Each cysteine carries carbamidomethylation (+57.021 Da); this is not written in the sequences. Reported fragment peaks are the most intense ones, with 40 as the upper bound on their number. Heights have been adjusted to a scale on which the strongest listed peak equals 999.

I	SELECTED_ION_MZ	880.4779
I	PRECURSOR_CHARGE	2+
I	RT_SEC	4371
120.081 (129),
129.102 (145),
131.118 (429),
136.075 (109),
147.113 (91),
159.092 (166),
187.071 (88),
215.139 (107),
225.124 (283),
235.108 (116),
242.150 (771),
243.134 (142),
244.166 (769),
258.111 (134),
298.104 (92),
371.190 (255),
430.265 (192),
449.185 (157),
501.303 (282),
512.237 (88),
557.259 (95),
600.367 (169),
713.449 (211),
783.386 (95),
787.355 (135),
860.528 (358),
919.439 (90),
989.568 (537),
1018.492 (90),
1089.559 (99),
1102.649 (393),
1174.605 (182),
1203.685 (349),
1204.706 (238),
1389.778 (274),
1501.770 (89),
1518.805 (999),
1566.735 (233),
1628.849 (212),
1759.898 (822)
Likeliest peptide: LQEGQ[Deamidated]TLEFLVASVPK (0.98)
Mods: deamidation on Q5
Elemental formula: C80H130N18O26
Calculated mass: 1758.9404 Da
Explained intensity: 69%
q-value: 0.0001
From protein: Laminin subunit beta-2 (LAMB2, P55268)
Organism: Homo sapiens
Precursor neutral mass: 1758.941 Da
Assigned peaks: 120.081 -> Imm-F | 129.102 -> y(1)-H2O | 147.113 -> y(1) | 187.071 -> internal EG | 215.139 -> internal TL | 225.124 -> b(2)-NH3 | 242.150 -> b(2) | 243.134 -> internal LE | 244.166 -> y(2) | 258.111 -> internal QE | 371.190 -> b(3) | 430.265 -> y(4) | 501.303 -> y(5) | 557.259 -> b(5) | 600.367 -> y(6) | 713.449 -> y(7) | 860.528 -> y(8) | 989.568 -> y(9) | 1102.649 -> y(10) | 1203.685 -> y(11) | 1389.778 -> y(13) | 1501.770 -> y(14)-NH3 | 1518.805 -> y(14) | 1628.849 -> y(15)-H2O

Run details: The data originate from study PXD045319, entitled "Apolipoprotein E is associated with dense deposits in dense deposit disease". Organism of origin: Homo sapiens. Conditions of this sample: material: laser-microdissected glomeruli (FFPE kidney biopsy). Cleaved with trypsin.